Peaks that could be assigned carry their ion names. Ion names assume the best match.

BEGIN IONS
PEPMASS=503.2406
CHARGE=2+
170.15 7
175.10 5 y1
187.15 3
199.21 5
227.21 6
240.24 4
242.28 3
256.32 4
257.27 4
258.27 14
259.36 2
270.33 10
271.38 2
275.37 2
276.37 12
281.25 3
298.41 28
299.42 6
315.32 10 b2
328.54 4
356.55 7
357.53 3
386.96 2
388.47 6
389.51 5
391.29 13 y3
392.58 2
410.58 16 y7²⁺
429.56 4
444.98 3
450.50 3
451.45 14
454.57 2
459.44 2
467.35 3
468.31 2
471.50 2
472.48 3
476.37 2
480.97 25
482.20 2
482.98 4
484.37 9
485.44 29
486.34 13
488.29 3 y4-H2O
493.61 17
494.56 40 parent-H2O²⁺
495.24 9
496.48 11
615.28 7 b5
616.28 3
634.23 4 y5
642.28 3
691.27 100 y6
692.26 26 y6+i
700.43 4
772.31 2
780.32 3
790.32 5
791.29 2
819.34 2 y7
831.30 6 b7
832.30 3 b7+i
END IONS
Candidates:
  WKGQDTDR [98%]
Mods: none | Formula: C42H64N14O15 | Precursor error: -0.9 ppm | Explained intensity: 42% | Cleavages seen: 5 of 7 | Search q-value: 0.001 | Protein match: Mitochondrial import inner membrane translocase subunit TIM50 (BEMITA_LOCUS1324, A0A9P0A0Z0) | Residues: 357-364 | Taxon: Bemisia tabaci | Observed mass: 1004.467 Da

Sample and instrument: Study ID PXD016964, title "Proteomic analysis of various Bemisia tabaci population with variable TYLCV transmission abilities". The biological source of the sample is Bemisia tabaci. Sample conditions: material: whole adult insects; medium: cotton seedlings. Proteins were subjected to digestion with trypsin. The spectra were recorded on LTQ Orbitrap Velos. The fragment scans are low resolution (about ±0.5 m/z).